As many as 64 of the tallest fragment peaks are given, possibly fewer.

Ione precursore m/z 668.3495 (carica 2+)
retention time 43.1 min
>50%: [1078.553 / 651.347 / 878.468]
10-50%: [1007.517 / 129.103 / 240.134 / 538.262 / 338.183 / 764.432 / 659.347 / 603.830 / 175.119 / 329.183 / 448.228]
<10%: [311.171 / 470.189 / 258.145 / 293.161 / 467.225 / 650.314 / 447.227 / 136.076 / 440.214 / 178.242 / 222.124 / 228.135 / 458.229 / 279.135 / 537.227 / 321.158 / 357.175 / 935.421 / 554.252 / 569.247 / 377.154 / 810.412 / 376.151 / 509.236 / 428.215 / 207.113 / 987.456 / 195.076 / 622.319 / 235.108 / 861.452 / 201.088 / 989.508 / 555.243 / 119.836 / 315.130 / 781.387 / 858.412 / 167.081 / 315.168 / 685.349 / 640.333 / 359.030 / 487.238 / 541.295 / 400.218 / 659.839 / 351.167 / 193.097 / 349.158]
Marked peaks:
175.119	y1
338.183	y2
467.225	y3
538.262	y4
651.347	y5
764.432	y6
878.468	y7
1007.517	y8
1078.553	y9
603.830	y10²⁺
258.145	b2
329.183	b3
458.229	b4
685.349	b6
321.158	y2-NH3
861.452	y7-NH3
989.508	y8-H2O
240.134	b2-H2O
311.171	b3-H2O
440.214	b4-H2O
554.252	b5-H2O
555.243	b5-NH3
659.347	p-H2O²⁺
659.839	p-NH3²⁺
201.088	internal-AE
228.135	internal-NI
315.130	internal-AEN
357.175	internal-ENI
428.215	internal-AENI
136.076	imm Y
Candidate peptides:
* EKAENILAEYR (99%)
Intensity explained: 74%
Precursor neutral mass: 1334.684 Da
Residues whose order the peaks leave open: none

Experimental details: The sample under study is from Moorella thermoacetica ATCC 39073. Recorded for this sample: strain: ATCC 39073. Proteolytic enzyme: trypsin. The instrument in this experiment was Orbitrap Fusion Lumos; ions were fragmented by HCD.